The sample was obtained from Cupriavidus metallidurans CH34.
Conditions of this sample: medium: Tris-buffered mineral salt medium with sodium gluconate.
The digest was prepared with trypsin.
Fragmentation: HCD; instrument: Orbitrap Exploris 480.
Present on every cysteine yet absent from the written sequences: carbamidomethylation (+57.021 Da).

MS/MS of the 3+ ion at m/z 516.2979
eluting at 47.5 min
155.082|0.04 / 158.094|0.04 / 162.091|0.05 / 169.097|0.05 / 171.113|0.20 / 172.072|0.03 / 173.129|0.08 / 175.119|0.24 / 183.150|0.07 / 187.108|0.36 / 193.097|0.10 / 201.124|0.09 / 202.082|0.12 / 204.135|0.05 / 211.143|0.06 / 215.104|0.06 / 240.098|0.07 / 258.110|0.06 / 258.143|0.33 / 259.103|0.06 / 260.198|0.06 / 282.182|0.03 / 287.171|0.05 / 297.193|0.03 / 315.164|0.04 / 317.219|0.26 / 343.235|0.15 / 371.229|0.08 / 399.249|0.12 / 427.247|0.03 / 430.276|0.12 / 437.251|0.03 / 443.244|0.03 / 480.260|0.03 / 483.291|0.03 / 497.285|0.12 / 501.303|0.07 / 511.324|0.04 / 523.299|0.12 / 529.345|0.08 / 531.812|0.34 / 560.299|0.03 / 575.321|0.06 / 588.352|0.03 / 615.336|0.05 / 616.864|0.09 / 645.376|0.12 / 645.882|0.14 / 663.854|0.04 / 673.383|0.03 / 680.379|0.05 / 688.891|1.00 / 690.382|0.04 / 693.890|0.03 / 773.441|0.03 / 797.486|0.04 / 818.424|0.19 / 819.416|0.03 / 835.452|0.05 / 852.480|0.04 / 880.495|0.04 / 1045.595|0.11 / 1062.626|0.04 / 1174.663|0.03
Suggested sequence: AVSGGLPLAQRPPQR
Match probability: 99%
Also possible: none
Molecular formula: C67H115N23O19; Monoisotopic mass: 1545.8740 Da; Share of listed intensity explained: 62%; Backbone bonds with an ion: 9 of 14; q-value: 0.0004; Precursor neutral mass: 1545.872 Da; Specificity: one end was not made by the enzyme; Residues whose order the peaks leave open: A1-V2, A9-R11, P12-Q14
Matched peaks:
688.891 → y13(2+)
187.108 → int VS
531.812 → y9(2+)
258.143 → b3
175.119 → y1
171.113 → b2
645.882 → y12(2+) isotope
202.082 → int SGG
497.285 → y4
645.376 → y12(2+)
523.299 → y9-NH3(2+)
1045.595 → y9-NH3
616.864 → y11(2+)
183.150 → int LP-CO
211.143 → int LP
680.379 → y13-NH3(2+)
169.097 → int VS-H2O
287.171 → a4
835.452 → y7-NH3
315.164 → b4
1062.626 → y9
852.480 → y7
158.094 → y1-NH3
588.352 → y10(2+)
483.291 → y8(2+)
282.182 → int PLA
480.260 → y4-NH3